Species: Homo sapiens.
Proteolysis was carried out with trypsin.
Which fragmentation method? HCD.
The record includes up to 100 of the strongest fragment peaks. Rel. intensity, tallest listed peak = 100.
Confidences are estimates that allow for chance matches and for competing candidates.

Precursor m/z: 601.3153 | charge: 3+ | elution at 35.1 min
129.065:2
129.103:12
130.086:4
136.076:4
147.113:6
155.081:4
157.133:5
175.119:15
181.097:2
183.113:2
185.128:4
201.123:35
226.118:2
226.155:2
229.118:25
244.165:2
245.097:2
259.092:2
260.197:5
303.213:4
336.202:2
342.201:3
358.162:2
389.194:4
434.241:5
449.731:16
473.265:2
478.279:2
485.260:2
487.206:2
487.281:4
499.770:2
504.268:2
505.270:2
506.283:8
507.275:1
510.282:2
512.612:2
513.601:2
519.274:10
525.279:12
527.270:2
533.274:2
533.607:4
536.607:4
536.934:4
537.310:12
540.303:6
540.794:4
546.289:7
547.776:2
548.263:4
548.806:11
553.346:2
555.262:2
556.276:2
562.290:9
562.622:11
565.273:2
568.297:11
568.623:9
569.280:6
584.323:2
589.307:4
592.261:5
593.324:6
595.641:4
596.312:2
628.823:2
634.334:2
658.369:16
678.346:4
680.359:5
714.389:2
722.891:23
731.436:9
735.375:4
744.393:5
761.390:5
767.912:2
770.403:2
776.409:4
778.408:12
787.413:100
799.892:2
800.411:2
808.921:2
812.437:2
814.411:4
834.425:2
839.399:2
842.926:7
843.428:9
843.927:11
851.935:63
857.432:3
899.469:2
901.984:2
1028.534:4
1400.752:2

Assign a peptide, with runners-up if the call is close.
{"VEEELEKRKDEIER": "99%"}

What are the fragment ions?
175.119 y1, 546.289 y4, 473.265 y7^2, 537.310 y8^2, 658.369 y10^2, 722.891 y11^2, 787.413 y12^2, 525.279 y12^3, 851.935 y13^2, 229.118 b2, 358.162 b3, 487.206 b4, 857.432 b7, 507.275 b8^2, 628.823 b10^2, 814.411 b13^2, 593.324 y9-17^2, 714.389 y11-17^2, 778.408 y12-18^2, 842.926 y13-18^2, 843.428 y13-17^2, 839.399 b7-18, 201.123 a2, 595.641 precursor-17^3, 259.092 int EE, 843.927 y13-17^2 iso1